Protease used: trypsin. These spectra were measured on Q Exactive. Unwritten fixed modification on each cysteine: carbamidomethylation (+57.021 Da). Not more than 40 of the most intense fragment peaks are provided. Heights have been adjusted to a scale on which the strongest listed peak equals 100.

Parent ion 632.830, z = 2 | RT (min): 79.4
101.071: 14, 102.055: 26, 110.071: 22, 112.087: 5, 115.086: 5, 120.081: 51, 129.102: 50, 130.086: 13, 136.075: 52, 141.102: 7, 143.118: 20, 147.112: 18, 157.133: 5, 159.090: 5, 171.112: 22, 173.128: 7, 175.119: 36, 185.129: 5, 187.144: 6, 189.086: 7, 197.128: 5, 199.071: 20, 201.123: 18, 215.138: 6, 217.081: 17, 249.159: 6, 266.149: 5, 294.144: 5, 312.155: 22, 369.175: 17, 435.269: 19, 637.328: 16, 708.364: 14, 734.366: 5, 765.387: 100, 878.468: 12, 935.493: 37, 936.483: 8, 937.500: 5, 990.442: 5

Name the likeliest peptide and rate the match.
ESLGLGASDLFR - 99%

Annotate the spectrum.
102.055  a(1)
112.087  R-NH3 immonium
120.081  F immonium
143.118  internal LG-CO
171.112  internal LG
173.128  internal SL-CO
175.119  y(1)
189.086  a(2)
199.071  b(2)-H2O
201.123  internal SL
217.081  b(2)
312.155  b(3)-H2O
369.175  b(4)-H2O
435.269  y(3)
637.328  y(5)
708.364  y(6)
765.387  y(7)
878.468  y(8)
935.493  y(9)

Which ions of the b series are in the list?
b2.

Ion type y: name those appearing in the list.
y1, y3, y5, y6, y7, y8 and y9.

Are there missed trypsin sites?
Missed sites: 0.

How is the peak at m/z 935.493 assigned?
You are looking at y(9) at m/z 935.493, which corresponds to the last 9 residues (GLGASDLFR), charge 1+.